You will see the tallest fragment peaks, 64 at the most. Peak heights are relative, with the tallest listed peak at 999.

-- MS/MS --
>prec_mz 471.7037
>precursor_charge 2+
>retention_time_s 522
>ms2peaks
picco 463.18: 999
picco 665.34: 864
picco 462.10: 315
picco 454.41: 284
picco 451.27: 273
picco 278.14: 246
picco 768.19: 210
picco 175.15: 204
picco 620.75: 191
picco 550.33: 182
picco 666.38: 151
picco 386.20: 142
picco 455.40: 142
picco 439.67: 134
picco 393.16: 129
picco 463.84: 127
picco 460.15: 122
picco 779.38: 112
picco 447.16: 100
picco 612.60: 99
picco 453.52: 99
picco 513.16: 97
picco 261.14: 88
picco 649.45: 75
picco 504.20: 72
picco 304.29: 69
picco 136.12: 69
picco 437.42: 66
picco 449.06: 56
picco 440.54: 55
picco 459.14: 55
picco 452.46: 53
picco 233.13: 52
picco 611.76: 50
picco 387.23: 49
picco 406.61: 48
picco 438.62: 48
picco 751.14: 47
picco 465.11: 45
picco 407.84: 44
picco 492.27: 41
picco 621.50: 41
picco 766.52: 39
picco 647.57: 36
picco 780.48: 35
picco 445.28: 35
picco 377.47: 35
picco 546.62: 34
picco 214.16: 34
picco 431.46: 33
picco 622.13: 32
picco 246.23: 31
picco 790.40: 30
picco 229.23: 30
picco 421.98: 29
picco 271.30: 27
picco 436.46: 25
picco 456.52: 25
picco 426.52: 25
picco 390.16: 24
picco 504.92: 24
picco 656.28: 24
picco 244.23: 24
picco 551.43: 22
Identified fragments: y1 175.15, b2-NH3 261.14, b2 278.14, y2 304.29, b3 393.16, y3 451.27, y3 M+1 452.46, prec-H2O++ 463.18, b4 492.27, y4 550.33, y4 M+1 551.43, y5 665.34, y5 M+1 666.38, b6 768.19, y6 779.38, y6 M+1 780.48
Leading candidate: YNDVM[Oxidation]ER [99%]
Elemental formula: C38H59N11O15S
Calculated mass: 941.3913 Da
Error: +1.7 ppm
Share of listed intensity explained: 53%
Cleavages seen: 6 of 6
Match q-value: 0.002
Precursor neutral mass: 941.393 Da
Order taken from the database: none

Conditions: Sample source (organism): Magallana gigas. Sample conditions: material: gill mitochondria. Proteolysis was carried out with trypsin. Acquired with CID fragmentation. Expect fragment mass errors of up to 0.5 m/z.